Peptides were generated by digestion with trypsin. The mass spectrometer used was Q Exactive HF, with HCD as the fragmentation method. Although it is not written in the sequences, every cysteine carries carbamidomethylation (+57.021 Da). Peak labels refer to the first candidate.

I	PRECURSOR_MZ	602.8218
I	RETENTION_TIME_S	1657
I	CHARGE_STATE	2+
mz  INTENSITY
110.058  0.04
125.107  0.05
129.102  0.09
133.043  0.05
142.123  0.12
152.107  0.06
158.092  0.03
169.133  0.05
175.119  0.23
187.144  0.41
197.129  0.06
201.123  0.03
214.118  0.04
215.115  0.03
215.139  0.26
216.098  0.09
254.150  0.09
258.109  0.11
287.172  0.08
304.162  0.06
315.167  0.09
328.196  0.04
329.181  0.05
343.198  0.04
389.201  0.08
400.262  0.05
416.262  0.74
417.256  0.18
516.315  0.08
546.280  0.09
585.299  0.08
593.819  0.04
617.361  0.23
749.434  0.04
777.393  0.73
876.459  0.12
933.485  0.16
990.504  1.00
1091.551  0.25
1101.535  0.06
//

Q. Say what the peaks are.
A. 175.119 y1, 304.162 y2, 516.315 y4, 617.361 y5, 777.393 y6, 389.201 y6^2, 876.459 y7, 933.485 y8, 990.504 y9, 1091.551 y10, 546.280 y10^2, 215.139 b2, 329.181 b4, 158.092 y1-NH3, 197.129 b2-H2O, 254.150 b3-H2O, 187.144 a2, 593.819 prec-H2O^2, 201.123 TV internal, 214.118 GGV internal, 216.098 TGG internal, 315.167 TGGV internal, 133.043 imm. C(cam)

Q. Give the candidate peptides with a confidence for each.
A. {"LTGGVCTVLER": "secure"}